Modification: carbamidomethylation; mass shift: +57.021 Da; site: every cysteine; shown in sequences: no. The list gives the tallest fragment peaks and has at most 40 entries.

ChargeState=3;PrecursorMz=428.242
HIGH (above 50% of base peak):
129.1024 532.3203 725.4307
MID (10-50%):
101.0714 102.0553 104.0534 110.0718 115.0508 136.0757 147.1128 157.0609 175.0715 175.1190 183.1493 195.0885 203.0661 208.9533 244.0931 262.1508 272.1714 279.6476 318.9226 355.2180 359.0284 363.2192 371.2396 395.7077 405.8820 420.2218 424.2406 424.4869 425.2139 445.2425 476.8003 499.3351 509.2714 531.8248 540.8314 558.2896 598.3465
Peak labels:
m/z 101.0714: imm(Q)
m/z 102.0553: imm(E)
m/z 175.0715: a2
m/z 175.1190: y1
m/z 203.0661: b2
m/z 244.0931: DQ internal
m/z 272.1714: y2
m/z 279.6476: b5(2+)
m/z 363.2192: y6(2+)
m/z 371.2396: y3
m/z 476.8003: y8(2+)
m/z 499.3351: y4
m/z 531.8248: y9-H2O(2+)
m/z 532.3203: y9-NH3(2+)
m/z 540.8314: y9(2+)
m/z 558.2896: b5
m/z 598.3465: y10(2+)
m/z 725.4307: y6
Proposed peptides:
1) SDQVKPEKVPR (99%)
Bonds covered: 8 of 10
Protein: E3 ubiquitin-protein ligase Praja-1 (PJA1, Q8NG27)
Residues: 330-340
Taxon: Homo sapiens

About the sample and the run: The sample under study is from Homo sapiens. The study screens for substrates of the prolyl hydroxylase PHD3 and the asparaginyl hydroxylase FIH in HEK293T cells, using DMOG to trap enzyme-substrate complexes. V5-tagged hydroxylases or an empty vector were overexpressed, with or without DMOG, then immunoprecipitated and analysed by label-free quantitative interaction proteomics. Proteins were cut into peptides with trypsin. The data were collected using HCD fragmentation.